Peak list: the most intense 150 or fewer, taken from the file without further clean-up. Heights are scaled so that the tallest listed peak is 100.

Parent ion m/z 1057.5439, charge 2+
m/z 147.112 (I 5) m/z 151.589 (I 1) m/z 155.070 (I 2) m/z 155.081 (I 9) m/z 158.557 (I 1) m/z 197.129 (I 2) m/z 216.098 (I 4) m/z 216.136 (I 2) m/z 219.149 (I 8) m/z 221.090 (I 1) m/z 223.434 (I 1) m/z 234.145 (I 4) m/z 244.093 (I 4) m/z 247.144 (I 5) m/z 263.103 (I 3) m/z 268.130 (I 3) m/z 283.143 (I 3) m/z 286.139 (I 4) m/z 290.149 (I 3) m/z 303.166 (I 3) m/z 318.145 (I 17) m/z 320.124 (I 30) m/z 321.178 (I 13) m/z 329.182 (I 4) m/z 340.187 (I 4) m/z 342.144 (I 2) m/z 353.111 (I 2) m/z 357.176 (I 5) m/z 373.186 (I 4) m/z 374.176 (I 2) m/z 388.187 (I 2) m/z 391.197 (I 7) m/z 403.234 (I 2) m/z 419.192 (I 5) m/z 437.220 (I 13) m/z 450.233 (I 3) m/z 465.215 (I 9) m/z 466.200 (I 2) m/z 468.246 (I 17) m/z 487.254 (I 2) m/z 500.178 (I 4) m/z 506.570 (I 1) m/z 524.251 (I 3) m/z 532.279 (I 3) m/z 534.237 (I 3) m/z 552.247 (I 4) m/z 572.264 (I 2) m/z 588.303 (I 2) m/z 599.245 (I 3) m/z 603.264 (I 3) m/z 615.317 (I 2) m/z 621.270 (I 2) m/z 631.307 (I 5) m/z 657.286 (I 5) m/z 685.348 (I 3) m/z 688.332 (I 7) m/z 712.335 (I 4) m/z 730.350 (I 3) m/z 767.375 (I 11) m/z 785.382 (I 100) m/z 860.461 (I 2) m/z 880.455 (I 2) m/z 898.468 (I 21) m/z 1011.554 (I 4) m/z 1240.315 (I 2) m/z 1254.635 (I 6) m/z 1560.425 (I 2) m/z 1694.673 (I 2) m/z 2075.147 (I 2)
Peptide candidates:
  GDFVITNINEILPGYFSSK - very strong
Modified residues: none
Calculated monoisotopic mass: 2113.0732 Da
Explained intensity: 77%
Backbone bonds with an ion: 13 of 18
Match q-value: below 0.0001
Source protein: Cytidine deaminase (cdd, A0A0B6AWG8)
Taxon: Priestia megaterium
Neutral mass: 2113.073 Da
Order not shown by the fragments: G1-F3, T6-I8, N9-E10
Assignments:
785.382,y7
320.124,b3
898.468,y8
468.246,y4
318.145,int. PGY
321.178,y3
767.375,y7-H2O
465.215,int. PGYF
155.081,int. PG
219.149,int. FV-CO
391.197,a4
688.332,y6
1254.635,y11
357.176,int. INE
631.307,y5
247.144,int. FV
147.112,y1
419.192,b4
244.093,int. NE
216.098,int. TN
234.145,y2
552.247,int. PGYFS
1011.554,y9
329.182,int. ITN
730.350,b7-NH3
450.233,y4-H2O
263.103,int. DF
303.166,y3-H2O
532.279,b5
216.136,y2-H2O
615.317,b6-H2O
880.455,y8-H2O
860.461,b8
221.090,int. GY

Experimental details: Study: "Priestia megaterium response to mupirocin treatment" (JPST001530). Species sampled: Priestia megaterium NBRC 15308 = ATCC 14581. The sample: strain: NBRC 15308 (ATCC 14581). Proteins were subjected to digestion with trypsin. Run on Q Exactive.